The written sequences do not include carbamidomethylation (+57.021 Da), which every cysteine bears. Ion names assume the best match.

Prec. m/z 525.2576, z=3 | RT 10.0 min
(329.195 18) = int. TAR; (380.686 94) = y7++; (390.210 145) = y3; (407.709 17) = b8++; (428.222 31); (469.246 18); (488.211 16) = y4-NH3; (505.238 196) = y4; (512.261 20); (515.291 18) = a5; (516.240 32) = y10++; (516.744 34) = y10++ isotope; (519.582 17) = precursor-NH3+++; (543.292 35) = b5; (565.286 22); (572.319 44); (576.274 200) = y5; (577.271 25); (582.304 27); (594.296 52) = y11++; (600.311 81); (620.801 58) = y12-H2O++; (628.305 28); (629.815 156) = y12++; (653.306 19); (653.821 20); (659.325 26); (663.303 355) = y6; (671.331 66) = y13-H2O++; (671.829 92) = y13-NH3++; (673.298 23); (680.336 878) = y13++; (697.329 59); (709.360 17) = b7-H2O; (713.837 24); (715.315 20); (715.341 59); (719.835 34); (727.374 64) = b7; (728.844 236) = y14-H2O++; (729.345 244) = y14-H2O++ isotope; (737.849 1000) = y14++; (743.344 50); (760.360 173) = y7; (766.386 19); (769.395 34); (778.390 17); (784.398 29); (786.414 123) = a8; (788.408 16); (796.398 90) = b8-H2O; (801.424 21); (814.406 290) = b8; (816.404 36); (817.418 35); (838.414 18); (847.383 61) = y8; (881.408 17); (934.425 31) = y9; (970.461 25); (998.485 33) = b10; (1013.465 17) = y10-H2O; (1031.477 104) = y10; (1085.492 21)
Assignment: VDTARPSSPSADQSR (99%)
Molecular formula: C62H104N22O26; Calculated mass: 1572.7492 Da; Stretches of unproven order: Q13-R15

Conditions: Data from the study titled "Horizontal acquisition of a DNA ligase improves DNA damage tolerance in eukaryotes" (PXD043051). Organism(s): Adineta vaga. Conditions of this sample: material: whole animal soluble protein extract. Protein digestion was performed with trypsin. Spectra were acquired on timsTOF Pro.